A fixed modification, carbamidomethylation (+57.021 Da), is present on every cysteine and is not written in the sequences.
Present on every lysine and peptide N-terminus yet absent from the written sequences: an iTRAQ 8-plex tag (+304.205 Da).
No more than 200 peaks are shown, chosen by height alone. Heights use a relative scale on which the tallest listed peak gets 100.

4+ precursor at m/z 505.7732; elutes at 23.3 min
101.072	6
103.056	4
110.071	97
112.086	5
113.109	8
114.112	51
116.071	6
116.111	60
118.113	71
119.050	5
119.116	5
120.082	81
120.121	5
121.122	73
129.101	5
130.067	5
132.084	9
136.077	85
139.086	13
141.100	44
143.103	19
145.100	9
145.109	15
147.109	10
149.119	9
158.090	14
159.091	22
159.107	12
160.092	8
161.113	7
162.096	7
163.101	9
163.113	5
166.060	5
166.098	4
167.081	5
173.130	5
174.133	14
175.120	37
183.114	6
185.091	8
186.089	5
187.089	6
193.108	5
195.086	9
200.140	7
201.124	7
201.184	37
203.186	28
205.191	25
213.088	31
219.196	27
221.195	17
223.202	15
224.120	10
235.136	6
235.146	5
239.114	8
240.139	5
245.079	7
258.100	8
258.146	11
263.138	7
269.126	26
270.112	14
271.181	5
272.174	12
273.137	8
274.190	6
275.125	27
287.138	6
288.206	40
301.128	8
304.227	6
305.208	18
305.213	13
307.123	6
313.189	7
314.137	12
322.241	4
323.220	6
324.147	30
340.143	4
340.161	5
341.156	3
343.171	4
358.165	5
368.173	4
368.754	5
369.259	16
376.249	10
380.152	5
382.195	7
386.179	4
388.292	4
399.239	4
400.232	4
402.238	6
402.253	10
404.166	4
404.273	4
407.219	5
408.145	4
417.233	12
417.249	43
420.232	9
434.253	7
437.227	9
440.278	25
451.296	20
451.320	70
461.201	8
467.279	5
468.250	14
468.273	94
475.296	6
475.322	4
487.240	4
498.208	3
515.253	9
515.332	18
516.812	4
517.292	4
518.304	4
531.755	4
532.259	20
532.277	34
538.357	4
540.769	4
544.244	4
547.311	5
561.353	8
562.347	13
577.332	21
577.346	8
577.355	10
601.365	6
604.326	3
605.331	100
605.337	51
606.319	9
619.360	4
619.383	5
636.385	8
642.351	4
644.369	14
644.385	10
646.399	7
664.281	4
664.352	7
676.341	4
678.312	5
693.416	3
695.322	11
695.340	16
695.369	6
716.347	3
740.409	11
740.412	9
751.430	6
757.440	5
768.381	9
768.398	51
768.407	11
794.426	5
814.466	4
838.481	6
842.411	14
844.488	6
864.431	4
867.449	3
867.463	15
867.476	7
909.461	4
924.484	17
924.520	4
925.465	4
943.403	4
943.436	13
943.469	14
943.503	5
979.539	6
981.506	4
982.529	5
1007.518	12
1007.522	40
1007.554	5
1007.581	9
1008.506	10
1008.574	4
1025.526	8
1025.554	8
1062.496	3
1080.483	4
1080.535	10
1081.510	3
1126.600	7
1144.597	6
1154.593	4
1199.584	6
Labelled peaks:
y1+ +K: 451.320
y3+ +GQ: 636.385
y4+ +D: 751.430
b1+ +Y: 468.273
b2+ +H: 605.337
b3+ +Y: 768.398
b4+ +V: 867.463
b5+ +G: 924.484
b6+ +T: 1025.526
y2-NH3+: 562.347
y3-NH3+: 619.360
b6-H2O+: 1007.522
b7-H2O+: 1154.593
a1+: 440.278
a2+: 577.346
a3+: 740.409
VGT internal: 258.146
TFPD internal: 461.201
immonium Q: 101.072
immonium H: 110.071
immonium Y: 136.077
cleaved tag: 305.213
tag reporter: 113.109
tag reporter: 114.112
tag reporter: 116.111
tag reporter: 118.113
tag reporter: 119.116
tag reporter: 120.121
tag reporter: 121.122
Best candidate: YHYVGTFPDGQK (very high)
Elemental formula: C80[13C]14H138N22[15N]2O25; Calculated monoisotopic mass: 2019.0675 Da; Mass error: -1.9 ppm; Share of listed intensity explained: 34%; Bonds covered: 9 of 11; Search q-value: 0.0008; Protein's organism: Felis catus; Precursor neutral mass: 2019.064 Da

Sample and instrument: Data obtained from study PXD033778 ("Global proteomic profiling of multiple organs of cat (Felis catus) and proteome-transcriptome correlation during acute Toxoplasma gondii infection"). Source species: Felis catus. Tissue lysed in urea/thiourea, trypsin digestion, 8-plex iTRAQ labelling, SCX into 20 fractions, nanoLC on C18, TripleTOF 5600 data-dependent acquisition. Digestion enzyme: trypsin. Instrument: TripleTOF 5600.